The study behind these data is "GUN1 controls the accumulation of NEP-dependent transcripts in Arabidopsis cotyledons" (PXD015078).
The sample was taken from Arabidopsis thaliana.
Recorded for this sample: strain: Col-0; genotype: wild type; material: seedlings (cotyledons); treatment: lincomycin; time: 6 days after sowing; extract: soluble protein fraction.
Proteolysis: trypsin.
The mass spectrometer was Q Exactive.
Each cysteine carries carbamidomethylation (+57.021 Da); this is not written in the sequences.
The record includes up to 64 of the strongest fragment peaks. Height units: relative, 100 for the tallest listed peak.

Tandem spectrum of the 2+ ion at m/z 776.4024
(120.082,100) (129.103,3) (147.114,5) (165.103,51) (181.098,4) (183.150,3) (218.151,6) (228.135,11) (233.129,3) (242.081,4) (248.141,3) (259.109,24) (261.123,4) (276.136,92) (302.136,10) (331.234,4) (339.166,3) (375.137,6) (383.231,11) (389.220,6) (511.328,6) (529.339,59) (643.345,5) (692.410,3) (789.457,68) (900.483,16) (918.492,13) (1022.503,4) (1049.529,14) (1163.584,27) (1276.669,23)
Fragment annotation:
120.08,imm. F
129.10,y1-H2O
147.11,y1
218.15,y2
228.14,internal IN
233.13,internal PY-CO
248.14,a2
259.11,b2-NH3
261.12,internal PY
276.14,b2
331.23,y3
375.14,internal NME
383.23,internal PTLA
389.22,b3
511.33,y5-H2O
529.34,y5
643.35,internal PYPTLA
692.41,y6
789.46,y7
900.48,y8-H2O
918.49,y8
1049.53,y9
1163.58,y10
1276.67,y11
Ranked matches:
* FQINMEPYPTLAK (99%)
Monoisotopic mass: 1550.7803 Da
Error: +6.4 ppm
Explained intensity: 87%
Backbone bonds with an ion: 10 of 12
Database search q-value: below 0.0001
Stretches of unproven order: F1-Q2, P9-T10